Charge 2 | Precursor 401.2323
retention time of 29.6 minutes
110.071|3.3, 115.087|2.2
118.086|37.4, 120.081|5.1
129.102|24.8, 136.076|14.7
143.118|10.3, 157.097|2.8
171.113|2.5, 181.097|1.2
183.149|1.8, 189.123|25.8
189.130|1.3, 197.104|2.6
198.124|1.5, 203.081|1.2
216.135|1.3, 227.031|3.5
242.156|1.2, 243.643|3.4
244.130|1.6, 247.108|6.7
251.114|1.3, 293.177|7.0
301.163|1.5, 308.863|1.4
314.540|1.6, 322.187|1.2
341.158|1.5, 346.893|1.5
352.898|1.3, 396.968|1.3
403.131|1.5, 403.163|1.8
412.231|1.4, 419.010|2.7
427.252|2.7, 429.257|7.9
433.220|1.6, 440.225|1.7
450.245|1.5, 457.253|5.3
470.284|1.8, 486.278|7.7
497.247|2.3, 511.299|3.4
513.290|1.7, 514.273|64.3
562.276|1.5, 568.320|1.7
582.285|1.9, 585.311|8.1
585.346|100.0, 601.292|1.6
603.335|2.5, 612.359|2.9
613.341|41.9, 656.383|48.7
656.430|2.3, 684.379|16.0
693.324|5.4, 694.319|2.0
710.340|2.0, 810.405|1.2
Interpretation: GRSGVGVAV [confident]
PTMs: none
Calculated mass: 800.4505 Da
Error: -0.5 ppm
Matched intensity: 70%
Backbone bonds with an ion: 5 of 8
Organism: Homo sapiens
Peak identities: y1 at 118.086, y2-H2O at 171.113, y2 at 189.123, b2-NH3 at 197.104, int. SGV at 244.130, b3 at 301.163, b4-NH3 at 341.158, a5 at 429.257, b5-NH3 at 440.225, b5 at 457.253, a6 at 486.278, b6-NH3 at 497.247, b6 at 514.273, a7 at 585.346, b7 at 613.341, a8 at 656.383, b8 at 684.379

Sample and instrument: Organism: Homo sapiens. The samples were not digested with a protease. Which instrument? orbitrap.